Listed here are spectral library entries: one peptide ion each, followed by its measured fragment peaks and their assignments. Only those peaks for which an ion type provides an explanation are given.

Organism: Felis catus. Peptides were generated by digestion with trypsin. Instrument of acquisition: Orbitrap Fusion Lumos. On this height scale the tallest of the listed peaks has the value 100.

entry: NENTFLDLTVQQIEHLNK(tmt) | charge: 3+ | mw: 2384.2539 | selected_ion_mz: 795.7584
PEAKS
101.071; 18 [immonium Q]
110.071; 48 [immonium H]
120.081; 39 [immonium F]
216.098; 49 [a2]
226.082; 23 [b2-H2O]
229.118; 22 [int. LD]
230.170; 76 [intact tag]
244.093; 53 [b2]
330.165; 21 [int. DLT]
358.136; 20 [b3]
376.276; 79 [y1]
441.173; 19 [b4-H2O]
490.319; 79 [y2]
603.403; 65 [y3]
611.344; 29 [y8-NH3^2]
669.389; 24 [y9^2]
719.913; 27 [y10^2]
740.461; 100 [y4]
776.458; 18 [y11^2]
833.971; 38 [y12^2]
869.504; 79 [y5]
890.512; 30 [y13^2]
982.590; 36 [y6]
1110.645; 41 [y7]
1221.681; 25 [y8-NH3]
1238.706; 38 [y8]
Confidence: 0.99